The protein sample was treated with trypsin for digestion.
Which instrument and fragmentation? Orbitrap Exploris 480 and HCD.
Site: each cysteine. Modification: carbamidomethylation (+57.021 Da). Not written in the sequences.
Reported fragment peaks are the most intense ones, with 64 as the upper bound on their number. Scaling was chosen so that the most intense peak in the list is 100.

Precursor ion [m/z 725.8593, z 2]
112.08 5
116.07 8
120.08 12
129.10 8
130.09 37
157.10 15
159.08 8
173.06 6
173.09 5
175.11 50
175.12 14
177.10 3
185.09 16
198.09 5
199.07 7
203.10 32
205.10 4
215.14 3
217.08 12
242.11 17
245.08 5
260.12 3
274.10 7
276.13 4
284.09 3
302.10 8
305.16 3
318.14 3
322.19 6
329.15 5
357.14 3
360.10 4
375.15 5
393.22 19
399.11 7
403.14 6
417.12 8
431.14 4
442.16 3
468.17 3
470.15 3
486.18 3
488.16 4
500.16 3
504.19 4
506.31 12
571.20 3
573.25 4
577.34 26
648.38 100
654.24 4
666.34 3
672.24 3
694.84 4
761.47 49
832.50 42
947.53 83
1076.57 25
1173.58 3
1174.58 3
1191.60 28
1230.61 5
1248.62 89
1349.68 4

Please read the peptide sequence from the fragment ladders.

Precursor m/z 725.8593 at 2+ works out to 1449.704 Da neutral mass.

The y ladder begins at 19.018 (water plus a proton) and is read from the C-terminus:
y1 175.12: +156.10 = R
y2 322.19: +147.07 = F
y3 393.22: +71.03 = A
y4 506.31: +113.09 = L/I
y5 577.34: +71.03 = A
y6 648.38: +71.04 = A
y7 761.47: +113.09 = L/I
y8 832.50: +71.03 = A
y9 947.53: +115.03 = D
y10 1076.57: +129.04 = E
y11 1191.60: +115.03 = perhaps D
y12 1248.62: +57.02 = G
Going from the last y ion to the whole peptide (MH+): 202.09 = a gap that could be A + M, or T + T

b series, read from the N-terminus, beginning at a proton (1.007):
b2 203.10: +202.09 = a gap that could be A + M, or T + T
b3 260.12: +57.02 = G
b4 375.15: +115.03 = perhaps D
b5 504.19: +129.04 = E

These singly charged ions give only part of the sequence: [202.09]G[115.03]EDALAALAFR. L is written for L/I.

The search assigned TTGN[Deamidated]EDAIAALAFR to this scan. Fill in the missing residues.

TT accounts for the 202.09 gap (calc. 202.095).
N[Deamidated] accounts for the 115.03 gap (calc. 115.027).
Calculated mass 1449.710 Da; observed 1449.704 Da.

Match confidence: almost certain, 99%
Matched peaks: 175.12 = y1; 322.19 = y2; 393.22 = y3; 506.31 = y4; 577.34 = y5; 648.38 = y6; 761.47 = y7; 832.50 = y8; 947.53 = y9; 1076.57 = y10; 1191.60 = y11; 1248.62 = y12; 203.10 = b2; 260.12 = b3; 375.15 = b4; 504.19 = b5; 305.16 = y2-17; 1173.58 = y11-18; 1230.61 = y12-18; 666.34 = y13-18^2; 185.09 = b2-18; 242.11 = b3-18; 357.14 = b4-18; 486.18 = b5-18; 672.24 = b7-18; 175.11 = a2; 159.08 = internal-TG; 173.06 = internal-GN[Deamidated]; 217.08 = internal-N[Deamidated]E-28; 245.08 = internal-N[Deamidated]E; 274.10 = internal-TGN[Deamidated]; 284.09 = internal-GN[Deamidated]E-18; 302.10 = internal-GN[Deamidated]E; 360.10 = internal-N[Deamidated]ED; 403.14 = internal-TGN[Deamidated]E; 417.12 = internal-GN[Deamidated]ED; 431.14 = internal-N[Deamidated]EDA; 120.08 = imm(F); 1174.58 = y11-18 iso1